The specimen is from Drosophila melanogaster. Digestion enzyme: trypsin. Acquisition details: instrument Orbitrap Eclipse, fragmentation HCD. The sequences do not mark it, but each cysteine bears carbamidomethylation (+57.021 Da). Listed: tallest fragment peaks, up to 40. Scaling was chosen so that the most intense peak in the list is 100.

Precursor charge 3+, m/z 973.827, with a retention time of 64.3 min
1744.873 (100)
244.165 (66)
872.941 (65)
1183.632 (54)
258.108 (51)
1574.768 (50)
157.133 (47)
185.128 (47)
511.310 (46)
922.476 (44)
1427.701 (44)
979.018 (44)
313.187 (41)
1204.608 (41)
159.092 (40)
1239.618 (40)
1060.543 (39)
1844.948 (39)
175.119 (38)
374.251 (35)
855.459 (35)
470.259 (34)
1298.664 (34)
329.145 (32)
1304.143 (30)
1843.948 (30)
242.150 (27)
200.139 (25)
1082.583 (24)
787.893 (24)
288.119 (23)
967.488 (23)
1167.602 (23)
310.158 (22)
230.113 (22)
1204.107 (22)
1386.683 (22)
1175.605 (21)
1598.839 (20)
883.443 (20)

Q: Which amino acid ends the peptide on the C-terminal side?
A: R (arginine).

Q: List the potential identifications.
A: ALQEASEAYLVGLFEDTNLCAIHAKR - near certain

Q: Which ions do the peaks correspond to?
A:
1744.87  y15
872.94  y15++
1183.63  y10
258.11  internal-QE
1574.77  y13
157.13  a2
185.13  b2
511.31  y4
922.48  y16++
1427.70  y12
979.02  y17++
313.19  b3
1204.61  y21++ M+1
1239.62  y22++
1060.54  y18++
1844.95  y16 M+1
175.12  y1
374.25  y3
855.46  y7
1298.66  y11
329.15  internal-QEA
1304.14  y23++
1843.95  y16
242.15  internal-LQ
200.14  internal-AK
1082.58  y9
787.89  y13++
288.12  internal-EAS
230.11  internal-QE-CO
1204.11  y21++

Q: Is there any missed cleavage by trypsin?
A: Uncut after K25; total 1.